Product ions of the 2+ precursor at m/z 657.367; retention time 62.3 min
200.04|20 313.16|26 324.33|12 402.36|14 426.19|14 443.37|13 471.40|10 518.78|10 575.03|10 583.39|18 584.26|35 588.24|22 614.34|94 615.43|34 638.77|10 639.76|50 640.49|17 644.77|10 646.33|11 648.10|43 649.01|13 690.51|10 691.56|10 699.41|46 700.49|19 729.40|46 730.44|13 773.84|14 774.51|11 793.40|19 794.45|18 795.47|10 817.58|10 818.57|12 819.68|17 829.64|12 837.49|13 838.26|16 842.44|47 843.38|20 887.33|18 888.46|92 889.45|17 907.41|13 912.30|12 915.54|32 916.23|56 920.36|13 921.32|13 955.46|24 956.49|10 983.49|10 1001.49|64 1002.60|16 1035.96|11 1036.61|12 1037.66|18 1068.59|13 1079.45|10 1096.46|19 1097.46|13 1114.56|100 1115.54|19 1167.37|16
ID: AQLINDAWALAK (confidence 99%)
Chemical formula: C60H96N16O17 | Backbone bonds with an ion: 7 of 11 | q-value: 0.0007 | Precursor neutral mass: 1312.719 Da | Order not shown by the fragments: A1-Q2, D6-A7, A9-L10, A11-K12
Peak assignments: 402.36 = y4, 588.24 = y5, 774.51 = y7, 888.46 = y8, 1001.49 = y9, 1114.56 = y10, 200.04 = b2, 313.16 = b3, 426.19 = b4, 912.30 = b8, 1096.46 = b10, 1079.45 = b10-NH3, 955.46 = a9, 983.49 = b9 or y9-H2O, 648.10 = precursor-H2O 2+, 889.45 = y8 isotope, 1002.60 = y9 isotope, 1097.46 = b10 isotope, 1115.54 = y10 isotope

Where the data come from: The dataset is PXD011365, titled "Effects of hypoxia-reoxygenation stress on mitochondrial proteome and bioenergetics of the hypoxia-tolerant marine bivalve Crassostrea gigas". Sampled organism(s): Magallana gigas. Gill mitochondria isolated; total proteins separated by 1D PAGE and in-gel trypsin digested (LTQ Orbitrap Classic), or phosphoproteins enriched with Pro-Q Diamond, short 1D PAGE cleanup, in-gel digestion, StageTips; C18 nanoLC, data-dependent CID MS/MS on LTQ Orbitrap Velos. Recorded for this sample: material: gill mitochondria. The proteins underwent trypsin digestion. Which fragmentation method? CID. Fragment m/z values are accurate only to about 0.5.